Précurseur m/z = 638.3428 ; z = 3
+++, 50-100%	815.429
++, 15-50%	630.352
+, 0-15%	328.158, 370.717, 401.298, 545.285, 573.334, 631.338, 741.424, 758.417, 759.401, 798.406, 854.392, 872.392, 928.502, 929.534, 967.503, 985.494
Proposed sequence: VGSGPFPTEILGQGGDILR
Chance of being right: 90%
Next best: none close
Mods: none | Molecular formula: C85H137N23O27 | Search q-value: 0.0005 | Protein match: Adenylosuccinate synthetase, chloroplastic (PURA, A0A1R3HIY5) | Precursor neutral mass: 1912.007 Da | Order taken from the database: V1-F6, P7-E9, G15-D16, I17-R19
Fragment matches:
- y3, 401.298
- y5, 573.334
- y6, 630.352
- y7, 758.417
- y8, 815.429
- y9, 928.502
- b6, 545.285
- b9, 872.392
- b10, 985.494
- y7-H2O^2+, 370.717
- y8-NH3, 798.406
- b9-H2O, 854.392
- b10-H2O, 967.503

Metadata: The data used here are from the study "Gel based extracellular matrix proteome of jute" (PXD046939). Origin (species): Corchorus olitorius. Digestion of the proteins employed trypsin. Spectra were acquired on TripleTOF 6600.